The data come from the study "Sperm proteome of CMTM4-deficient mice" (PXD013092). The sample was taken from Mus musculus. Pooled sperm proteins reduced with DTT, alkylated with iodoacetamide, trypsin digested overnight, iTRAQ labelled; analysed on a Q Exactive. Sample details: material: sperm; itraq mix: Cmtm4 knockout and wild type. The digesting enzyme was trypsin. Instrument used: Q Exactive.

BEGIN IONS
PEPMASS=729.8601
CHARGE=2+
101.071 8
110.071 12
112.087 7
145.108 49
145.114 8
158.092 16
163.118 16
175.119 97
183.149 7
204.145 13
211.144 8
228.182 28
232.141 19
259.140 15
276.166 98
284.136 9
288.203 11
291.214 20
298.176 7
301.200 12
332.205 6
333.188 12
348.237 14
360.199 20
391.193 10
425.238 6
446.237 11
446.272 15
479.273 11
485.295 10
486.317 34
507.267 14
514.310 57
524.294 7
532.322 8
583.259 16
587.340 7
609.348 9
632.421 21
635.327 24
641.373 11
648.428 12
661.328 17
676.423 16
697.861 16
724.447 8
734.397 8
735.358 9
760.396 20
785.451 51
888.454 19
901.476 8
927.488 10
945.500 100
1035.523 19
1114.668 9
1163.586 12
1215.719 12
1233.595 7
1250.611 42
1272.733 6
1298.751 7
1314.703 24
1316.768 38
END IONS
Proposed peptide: [iTRAQ4plex]-SQFQVTNSM[Oxidation]TR
Conf.: very high
Calculated monoisotopic mass: 1457.7055 Da; Mass error: +0.1 ppm; Explained intensity: 41%; Backbone bonds with an ion: 7 of 10; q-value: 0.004; From protein: Epididymal-specific lipocalin-12 (Lcn12, Q6JVL5); Organism: Mus musculus; Neutral mass: 1457.706 Da; Order taken from the database: T6-M9
Labelled peaks: 101.071 is imm Q; 112.087 is imm R-NH3; 145.108 is cleaved tag; 158.092 is y1-NH3; 175.119 is y1; 204.145 is a1; 232.141 is b1; 259.140 is y2-NH3; 276.166 is y2; 332.205 is a2; 360.199 is b2; 446.237 is y4-CH4SO; 479.273 is a3; 507.267 is b3; 635.327 is b4; 661.328 is y6-CH4SO; 697.861 is precursor-CH4SO^2; 734.397 is b5; 760.396 is y7-CH4SO; 888.454 is y8-CH4SO; 1035.523 is y9-CH4SO; 1163.586 is y10-CH4SO